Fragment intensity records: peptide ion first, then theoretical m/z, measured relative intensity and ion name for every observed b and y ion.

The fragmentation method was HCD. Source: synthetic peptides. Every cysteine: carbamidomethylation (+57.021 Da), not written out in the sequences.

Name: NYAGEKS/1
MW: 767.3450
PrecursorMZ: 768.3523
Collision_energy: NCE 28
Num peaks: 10
234.145 43 y2
278.114 64 b2
349.151 53 b3
363.187 17 y3
406.172 29 b4
420.209 75 y4
491.246 93 y5
535.215 100 b5
654.309 21 y6
663.310 34 b6

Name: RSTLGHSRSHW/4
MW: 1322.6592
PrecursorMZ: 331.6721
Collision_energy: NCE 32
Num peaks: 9
205.097 14 y1
244.140 34 b2
342.156 11 y2
345.188 100 b3
405.194 7 y6²⁺
433.704 17 y7²⁺
448.246 12 b8²⁺
515.294 19 b5
672.321 50 y5

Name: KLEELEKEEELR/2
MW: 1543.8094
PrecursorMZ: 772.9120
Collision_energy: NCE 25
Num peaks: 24
175.119 25 y1
242.186 10 b2
288.203 63 y2
371.229 26 b3
417.246 15 y3
500.271 20 b4
546.288 27 y4
587.801 20 y9²⁺
613.356 27 b5
652.322 86 y10²⁺
675.331 39 y5
708.864 100 y11²⁺
742.398 38 b6
803.426 61 y6
870.493 22 b7
932.468 59 y7
999.536 9 b8
1045.552 43 y8
1128.578 17 b9
1174.595 40 y9
1257.621 50 b10
1303.638 34 y10
1370.705 16 b11
1416.722 13 y11

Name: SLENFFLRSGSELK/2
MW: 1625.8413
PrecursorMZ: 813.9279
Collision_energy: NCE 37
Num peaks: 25
147.113 82 y1
201.123 100 b2
260.197 65 y2
330.166 30 b3
444.209 13 b4
476.271 8 y4
533.293 8 y5
591.277 13 b5
592.327 3 y10²⁺
620.325 19 y6
649.349 12 y11²⁺
713.870 18 y12²⁺
738.346 3 b6
776.426 29 y7
889.510 39 y8
1007.531 15 b8
1036.579 77 y9
1094.563 9 b9
1151.584 14 b10
1183.647 41 y10
1238.616 12 b11
1297.690 53 y11
1367.659 66 b12
1426.733 30 y12
1480.743 4 b13

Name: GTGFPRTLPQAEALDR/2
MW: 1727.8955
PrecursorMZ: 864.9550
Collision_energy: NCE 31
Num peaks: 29
159.076 2 b2
175.119 100 y1
216.098 1 b3
290.146 6 y2
363.166 6 b4
403.230 2 y3
474.267 42 y4
528.285 5 b10²⁺
563.804 8 b11²⁺
603.310 2 y5
616.320 10 b6
628.325 10 b12²⁺
663.844 8 b13²⁺
674.347 6 y6
683.875 21 y12²⁺
717.368 5 b7
757.410 5 y13²⁺
777.899 2 b15²⁺
785.920 7 y14²⁺
830.452 20 b8
899.458 55 y8
1012.542 13 y9
1055.563 7 b10
1113.590 24 y10
1126.600 5 b11
1255.643 33 b12
1326.680 6 b13
1439.764 2 b14
1554.791 41 b15

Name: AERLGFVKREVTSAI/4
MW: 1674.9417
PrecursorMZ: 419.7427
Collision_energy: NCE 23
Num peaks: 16
132.102 78 y1
203.139 3 y2
337.685 2 b6²⁺
387.219 3 b7²⁺
396.228 3 b10³⁺
462.933 4 b12³⁺
491.944 29 b13³⁺
515.623 100 b14³⁺
527.294 5 b5
529.317 7 b9²⁺
575.335 8 y10²⁺
643.372 6 b11²⁺
674.362 11 b6
693.896 3 b12²⁺
737.412 17 b13²⁺
773.430 5 b7

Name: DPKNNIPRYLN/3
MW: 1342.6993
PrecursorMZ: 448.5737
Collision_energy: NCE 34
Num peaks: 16
133.061 36 y1
213.087 4 b2
246.145 2 y2
285.138 6 b5²⁺
331.685 5 y5²⁺
341.182 7 b3
341.680 1 b6²⁺
468.257 2 b8²⁺
549.788 2 b9²⁺
565.309 2 y4
566.317 1 y9²⁺
569.268 56 b5
606.330 1 b10²⁺
662.362 100 y5
682.352 3 b6
775.446 1 y6

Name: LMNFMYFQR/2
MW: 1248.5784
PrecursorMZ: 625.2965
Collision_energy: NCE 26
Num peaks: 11
175.119 9 y1
245.132 23 b2
303.178 6 y2
359.175 21 b3
450.246 20 y3
506.243 12 b4
613.309 41 y4
744.350 56 y5
891.418 38 y6
1005.461 100 y7
1136.502 13 y8